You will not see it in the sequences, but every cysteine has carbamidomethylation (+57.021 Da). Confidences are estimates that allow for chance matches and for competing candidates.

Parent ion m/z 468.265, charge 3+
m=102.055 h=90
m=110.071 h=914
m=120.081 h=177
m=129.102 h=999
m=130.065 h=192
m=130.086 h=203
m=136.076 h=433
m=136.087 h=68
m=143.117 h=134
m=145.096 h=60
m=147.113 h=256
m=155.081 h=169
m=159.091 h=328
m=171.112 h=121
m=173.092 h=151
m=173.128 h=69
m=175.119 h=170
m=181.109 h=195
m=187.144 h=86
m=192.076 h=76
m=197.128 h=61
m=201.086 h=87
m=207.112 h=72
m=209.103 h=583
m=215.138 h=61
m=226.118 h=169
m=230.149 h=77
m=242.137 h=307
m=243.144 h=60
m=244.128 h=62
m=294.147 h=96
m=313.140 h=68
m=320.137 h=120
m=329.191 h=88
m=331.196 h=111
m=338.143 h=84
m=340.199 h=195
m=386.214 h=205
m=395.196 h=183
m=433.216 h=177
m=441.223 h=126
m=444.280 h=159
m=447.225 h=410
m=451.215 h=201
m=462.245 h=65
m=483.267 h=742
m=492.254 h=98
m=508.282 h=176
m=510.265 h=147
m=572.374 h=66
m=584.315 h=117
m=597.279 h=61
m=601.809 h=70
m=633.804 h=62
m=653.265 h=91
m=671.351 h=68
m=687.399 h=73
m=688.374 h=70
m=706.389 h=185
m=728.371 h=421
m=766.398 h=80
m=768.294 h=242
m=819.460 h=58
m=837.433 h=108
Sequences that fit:
1) LSHTAPVLTPGPGR [99%]
Theoretical neutral mass: 1401.7728 Da
Share of listed intensity explained: 28%
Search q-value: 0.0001
Species: Mus musculus
Stretches of unproven order: L1-A5, P6-V7, P12-G13
Peak assignments: 110.071 -> Imm-H; 173.128 -> a2+; 175.119 -> y1+; 242.137 -> y5++; 329.191 -> y3+; 340.199 -> y7-H2O++; 386.214 -> y4+; 483.267 -> y5+; 492.254 -> b5-H2O+; 510.265 -> b5+; 584.315 -> y6+; 688.374 -> b7-H2O+; 706.389 -> b7+
Probably co-isolated: HAEEWDKITM[Oxidation]K (3+, m/z 468.56): 147.113 -> y1+; 209.103 -> b2+; 294.147 -> y2+; 338.143 -> b3+; 395.196 -> y3+; 508.282 -> y4+; 653.265 -> b5+; 768.294 -> b6+

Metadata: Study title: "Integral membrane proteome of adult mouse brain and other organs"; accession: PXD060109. The sample derives from Mus musculus. Conditions of this sample: genotype: wild type; material: lung; extract: integral membrane fraction (carbonate-extracted); time: adult. The peptides result from digestion with trypsin.